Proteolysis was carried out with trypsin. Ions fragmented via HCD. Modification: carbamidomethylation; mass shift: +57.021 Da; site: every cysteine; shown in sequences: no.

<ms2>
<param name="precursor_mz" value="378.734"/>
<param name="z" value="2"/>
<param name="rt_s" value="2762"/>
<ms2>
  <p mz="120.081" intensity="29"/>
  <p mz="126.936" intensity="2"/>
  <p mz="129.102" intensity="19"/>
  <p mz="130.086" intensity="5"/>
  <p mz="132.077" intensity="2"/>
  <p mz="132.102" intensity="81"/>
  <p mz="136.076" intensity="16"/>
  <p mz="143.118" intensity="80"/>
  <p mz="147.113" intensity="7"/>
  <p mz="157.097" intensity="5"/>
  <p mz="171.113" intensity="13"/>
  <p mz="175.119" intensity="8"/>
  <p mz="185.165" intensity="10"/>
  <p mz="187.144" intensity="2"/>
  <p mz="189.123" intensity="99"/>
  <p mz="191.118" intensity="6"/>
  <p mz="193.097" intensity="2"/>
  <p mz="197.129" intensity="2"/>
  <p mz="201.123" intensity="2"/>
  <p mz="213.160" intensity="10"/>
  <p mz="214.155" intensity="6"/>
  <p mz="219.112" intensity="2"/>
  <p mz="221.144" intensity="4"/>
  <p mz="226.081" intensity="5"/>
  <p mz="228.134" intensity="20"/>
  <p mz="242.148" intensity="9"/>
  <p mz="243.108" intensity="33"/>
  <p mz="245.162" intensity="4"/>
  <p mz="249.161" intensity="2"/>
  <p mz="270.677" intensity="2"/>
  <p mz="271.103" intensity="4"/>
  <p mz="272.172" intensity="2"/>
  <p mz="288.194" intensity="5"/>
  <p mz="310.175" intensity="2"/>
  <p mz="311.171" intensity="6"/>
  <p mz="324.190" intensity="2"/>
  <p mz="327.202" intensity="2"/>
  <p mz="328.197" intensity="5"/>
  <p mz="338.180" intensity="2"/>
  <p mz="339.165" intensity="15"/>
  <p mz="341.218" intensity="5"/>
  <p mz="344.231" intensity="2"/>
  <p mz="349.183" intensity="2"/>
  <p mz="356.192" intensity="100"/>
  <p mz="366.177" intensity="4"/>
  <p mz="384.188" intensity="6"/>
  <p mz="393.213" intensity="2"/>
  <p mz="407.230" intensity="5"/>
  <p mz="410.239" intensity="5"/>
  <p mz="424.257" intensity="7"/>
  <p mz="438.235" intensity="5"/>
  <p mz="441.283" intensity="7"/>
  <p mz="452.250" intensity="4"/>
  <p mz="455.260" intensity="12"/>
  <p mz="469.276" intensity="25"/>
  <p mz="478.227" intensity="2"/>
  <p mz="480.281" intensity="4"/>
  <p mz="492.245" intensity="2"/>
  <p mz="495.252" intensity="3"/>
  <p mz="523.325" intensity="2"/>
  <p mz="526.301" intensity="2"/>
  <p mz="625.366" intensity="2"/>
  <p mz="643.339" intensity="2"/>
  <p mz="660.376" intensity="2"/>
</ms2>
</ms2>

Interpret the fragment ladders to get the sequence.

Precursor m/z = 378.734, charge = 2+, neutral mass = 755.453 Da.

y ions, from the C-terminus, starting at water plus a proton (19.018):
y1 132.102: +113.084 = L/I
y2 189.123: +57.021 = G
y3 288.194: +99.071 = V
The gap from the last y ion to the whole peptide (MH+) is 468.27, which corresponds to an unresolved gap

b series, read from the N-terminus, beginning at a proton (1.007):
b2 228.134: +227.127 = a gap, perhaps A + R, or L/I + N, or Q + V
b3 356.192: +128.058 = Q
b4 469.276: +113.084 = L/I
b? 625.366: +156.090 = a gap, perhaps R, or G + V
Final b -> MH+ less water: 113.08 = L/I

Sequence with mass gaps: <gap 227.127>QLVGL. L = Leu or Ile.

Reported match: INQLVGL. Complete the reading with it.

IN weighs 227.127, for the gap of 227.127.
Its calculated mass is 755.454 Da, and the precursor gives 755.453.

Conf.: very likely, 90%
Identified fragments: {"129.102": "internal-VG-CO", "132.102": "y1", "157.097": "internal-VG", "171.113": "y2-H2O", "185.165": "internal-LV-CO", "189.123": "y2", "213.160": "internal-LV", "214.155": "internal-QL-CO", "228.134": "b2", "242.148": "internal-QL", "243.108": "internal-NQ", "288.194": "y3", "328.197": "a3", "338.180": "b3-H2O", "339.165": "b3-NH3", "341.218": "internal-QLV", "356.192": "b3", "441.283": "a4", "452.250": "b4-NH3", "455.260": "internal-NQLV", "469.276": "b4", "625.366": "b6"}